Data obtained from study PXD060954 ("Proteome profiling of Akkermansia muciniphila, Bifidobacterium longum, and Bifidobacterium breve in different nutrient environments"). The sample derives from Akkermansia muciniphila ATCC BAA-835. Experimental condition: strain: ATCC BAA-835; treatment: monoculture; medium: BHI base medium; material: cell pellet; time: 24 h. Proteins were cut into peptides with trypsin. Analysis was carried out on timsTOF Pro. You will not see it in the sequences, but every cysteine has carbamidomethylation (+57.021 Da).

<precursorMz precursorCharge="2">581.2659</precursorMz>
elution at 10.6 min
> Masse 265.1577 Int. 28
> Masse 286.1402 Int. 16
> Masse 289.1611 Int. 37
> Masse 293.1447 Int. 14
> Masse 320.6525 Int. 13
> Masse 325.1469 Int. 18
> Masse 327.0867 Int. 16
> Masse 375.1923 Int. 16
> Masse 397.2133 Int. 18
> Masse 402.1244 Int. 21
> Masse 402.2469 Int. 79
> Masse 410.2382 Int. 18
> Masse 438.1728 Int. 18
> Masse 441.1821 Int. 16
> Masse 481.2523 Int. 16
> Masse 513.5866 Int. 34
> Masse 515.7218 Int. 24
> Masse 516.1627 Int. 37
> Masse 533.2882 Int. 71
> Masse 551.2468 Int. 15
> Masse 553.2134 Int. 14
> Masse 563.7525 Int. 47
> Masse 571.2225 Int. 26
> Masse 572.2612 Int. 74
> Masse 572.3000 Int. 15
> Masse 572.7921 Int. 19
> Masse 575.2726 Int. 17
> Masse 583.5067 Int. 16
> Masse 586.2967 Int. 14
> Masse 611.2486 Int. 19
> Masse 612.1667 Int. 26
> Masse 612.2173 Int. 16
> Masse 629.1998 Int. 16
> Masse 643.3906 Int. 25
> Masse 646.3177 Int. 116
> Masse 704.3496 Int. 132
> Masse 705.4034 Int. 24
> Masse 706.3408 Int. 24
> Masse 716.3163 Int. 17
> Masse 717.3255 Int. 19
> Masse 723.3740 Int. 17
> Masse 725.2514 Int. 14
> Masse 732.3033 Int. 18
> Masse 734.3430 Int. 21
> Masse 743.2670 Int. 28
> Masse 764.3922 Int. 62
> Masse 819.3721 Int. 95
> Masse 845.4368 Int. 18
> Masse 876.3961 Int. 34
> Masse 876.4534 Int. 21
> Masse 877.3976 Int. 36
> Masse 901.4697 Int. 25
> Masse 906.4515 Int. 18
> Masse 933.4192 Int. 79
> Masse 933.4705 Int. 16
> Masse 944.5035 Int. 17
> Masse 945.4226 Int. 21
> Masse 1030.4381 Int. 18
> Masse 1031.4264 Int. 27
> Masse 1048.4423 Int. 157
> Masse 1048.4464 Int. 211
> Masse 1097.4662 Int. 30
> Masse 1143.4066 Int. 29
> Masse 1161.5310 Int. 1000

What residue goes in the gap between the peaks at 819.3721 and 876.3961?
They sit 57.0240 apart, and that matches glycine (G) (residue mass 57.0215).

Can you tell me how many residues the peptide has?
Its length is 12 residues.

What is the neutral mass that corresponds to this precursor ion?
From (m/z − 1.00728) × 2 we get 1160.517 Da.

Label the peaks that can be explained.
289.1611 is y3 +GGR; 402.2469 is y4 +I; 533.2882 is y5 +M; 704.3496 is y7 +GN; 819.3721 is y8 +D; 876.3961 is y9 +G; 933.4192 is y10 +G; 1048.4464 is y11 +N(+0.98); 286.1402 is b3 +IN(+0.98)G; 1030.4381 is y11-H2O; 1031.4264 is y11-NH3; 515.7218 is y11-H2O^2+; 325.1469 is b4-H2O; 611.2486 is b7-H2O; 612.2173 is b7-NH3; 743.2670 is b8-NH3; 572.2612 is parent-H2O^2+; 1161.5310 is parent; 877.3976 is y9 13C

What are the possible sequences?
IN(+0.98)GGDGNMIGGR
Estimated probability: 0.99